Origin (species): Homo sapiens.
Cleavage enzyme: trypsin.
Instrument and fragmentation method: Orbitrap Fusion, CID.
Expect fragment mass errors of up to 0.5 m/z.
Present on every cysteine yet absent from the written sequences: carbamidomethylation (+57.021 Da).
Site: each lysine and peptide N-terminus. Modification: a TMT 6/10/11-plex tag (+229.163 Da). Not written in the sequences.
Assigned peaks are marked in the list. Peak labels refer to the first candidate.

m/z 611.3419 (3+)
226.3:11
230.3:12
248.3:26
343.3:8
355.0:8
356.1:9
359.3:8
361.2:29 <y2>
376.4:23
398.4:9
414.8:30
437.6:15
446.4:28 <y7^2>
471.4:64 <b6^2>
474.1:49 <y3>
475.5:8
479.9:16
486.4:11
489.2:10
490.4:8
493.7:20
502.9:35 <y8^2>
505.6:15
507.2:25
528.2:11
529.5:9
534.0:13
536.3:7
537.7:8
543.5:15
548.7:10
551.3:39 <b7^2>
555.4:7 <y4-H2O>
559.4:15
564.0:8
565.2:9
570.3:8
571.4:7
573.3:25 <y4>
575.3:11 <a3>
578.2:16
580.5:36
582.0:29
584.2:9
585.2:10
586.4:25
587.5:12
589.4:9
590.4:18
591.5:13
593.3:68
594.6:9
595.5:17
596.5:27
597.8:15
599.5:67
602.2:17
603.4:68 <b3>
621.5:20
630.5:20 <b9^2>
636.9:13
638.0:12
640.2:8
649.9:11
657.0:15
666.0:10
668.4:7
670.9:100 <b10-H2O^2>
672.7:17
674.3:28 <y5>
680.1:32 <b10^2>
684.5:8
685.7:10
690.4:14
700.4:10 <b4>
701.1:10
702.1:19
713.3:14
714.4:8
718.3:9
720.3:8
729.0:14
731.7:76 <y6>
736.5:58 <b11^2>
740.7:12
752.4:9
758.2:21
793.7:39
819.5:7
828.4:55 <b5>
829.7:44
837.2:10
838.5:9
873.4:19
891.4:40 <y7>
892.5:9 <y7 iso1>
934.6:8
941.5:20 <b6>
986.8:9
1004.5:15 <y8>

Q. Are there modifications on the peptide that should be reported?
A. No modifications to list.

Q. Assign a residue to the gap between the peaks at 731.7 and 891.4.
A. Observed difference: 159.7. Matching residue: cysteine (C) with carbamidomethylation. Residue mass: 160.0.

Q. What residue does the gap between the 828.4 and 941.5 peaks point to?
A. The two peaks differ by 113.1; this matches leucine or isoleucine (L/I), residue mass 113.1.

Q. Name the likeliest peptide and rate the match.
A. {"PYLPQICGTVLWR": "secure"}

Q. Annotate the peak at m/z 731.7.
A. It is y6 at m/z 731.7: the last 6 residues (GTVLWR), charge 1+.

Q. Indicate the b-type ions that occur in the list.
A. b3, b4, b5, b6, b7, b9, b10 and b11.

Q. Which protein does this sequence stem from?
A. Splicing factor 3B subunit 1 (SF3B1, O75533), residues 927 to 939.